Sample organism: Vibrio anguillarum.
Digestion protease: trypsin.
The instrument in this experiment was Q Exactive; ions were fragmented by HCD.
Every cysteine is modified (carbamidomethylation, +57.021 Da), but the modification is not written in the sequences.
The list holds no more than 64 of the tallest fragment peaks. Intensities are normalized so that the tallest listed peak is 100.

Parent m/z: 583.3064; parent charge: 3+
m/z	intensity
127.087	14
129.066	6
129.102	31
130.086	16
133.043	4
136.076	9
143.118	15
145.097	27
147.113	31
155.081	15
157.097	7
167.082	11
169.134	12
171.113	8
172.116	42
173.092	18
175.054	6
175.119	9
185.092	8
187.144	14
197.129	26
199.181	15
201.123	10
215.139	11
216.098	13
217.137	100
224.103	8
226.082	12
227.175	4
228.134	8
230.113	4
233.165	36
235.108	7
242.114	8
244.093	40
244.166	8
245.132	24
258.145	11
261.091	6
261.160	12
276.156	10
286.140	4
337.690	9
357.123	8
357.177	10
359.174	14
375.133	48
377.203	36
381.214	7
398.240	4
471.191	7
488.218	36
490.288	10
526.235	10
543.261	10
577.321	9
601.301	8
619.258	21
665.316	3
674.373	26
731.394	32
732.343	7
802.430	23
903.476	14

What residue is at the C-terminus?
K = lysine.

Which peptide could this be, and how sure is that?
MINEMILTAGPSITEK (confidence 99%)

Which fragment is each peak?
internal-GP-CO (127.087), internal-AG (129.066), y1-H2O (129.102), y1-NH3 (130.086), internal-TA-CO (145.097), y1 (147.113), internal-GP (155.081), internal-PS-CO (157.097), internal-PS-H2O (167.082), internal-TA (173.092), internal-PS (185.092), internal-LT-CO (187.144), internal-LT-H2O (197.129), internal-IL-CO (199.181), internal-SI (201.123), internal-LT (215.139), internal-NE-CO (216.098), a2 (217.137), internal-GPS-H2O (224.103), internal-NE-H2O (226.082), internal-IL (227.175), internal-IN (228.134), internal-TAG (230.113), internal-GPS (242.114), internal-NE (244.093), b2 (245.132), y2-H2O (258.145), internal-EM (261.091), y2 (276.156), y6(2+) (337.690), internal-NEM-H2O (357.123), internal-INE (357.177), b3 (359.174), internal-NEM (375.133), y3 (377.203), b4-NH3 (471.191), b4 (488.218), y4 (490.288), y5 (577.321), b5 (619.258), y6 (674.373), y7 (731.394), b6 (732.343), y8 (802.430), y9 (903.476)